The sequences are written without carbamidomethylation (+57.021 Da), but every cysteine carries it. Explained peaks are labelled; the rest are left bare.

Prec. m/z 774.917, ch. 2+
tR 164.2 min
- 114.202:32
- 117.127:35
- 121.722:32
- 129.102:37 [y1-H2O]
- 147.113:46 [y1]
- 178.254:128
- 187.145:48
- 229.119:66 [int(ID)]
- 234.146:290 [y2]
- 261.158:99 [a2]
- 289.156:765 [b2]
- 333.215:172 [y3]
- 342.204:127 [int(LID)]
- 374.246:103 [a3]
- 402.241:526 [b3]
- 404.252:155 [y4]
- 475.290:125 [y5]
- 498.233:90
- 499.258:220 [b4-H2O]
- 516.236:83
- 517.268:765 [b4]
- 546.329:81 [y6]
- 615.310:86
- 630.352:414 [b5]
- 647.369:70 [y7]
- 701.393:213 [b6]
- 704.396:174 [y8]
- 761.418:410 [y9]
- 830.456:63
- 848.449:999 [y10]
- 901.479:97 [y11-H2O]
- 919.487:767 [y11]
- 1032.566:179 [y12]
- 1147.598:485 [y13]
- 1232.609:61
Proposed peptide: [Formyl]-FLIDLASGGTAAAVSK
ID confidence: 0.90
Calculated mass: 1547.8195 Da | Matched intensity: 92% | Observed mass: 1547.819 Da

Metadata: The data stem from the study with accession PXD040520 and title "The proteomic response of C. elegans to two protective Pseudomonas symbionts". Sample: Caenorhabditis elegans. Sample details: material: whole body; genotype: wild type; treatment: Escherichia coli OP50 (control); time: 12 h post L4 (young adult); medium: peptone-free medium plates. The peptides come from proteins digested with trypsin. Instrument: Orbitrap Fusion Lumos (fragmentation by HCD).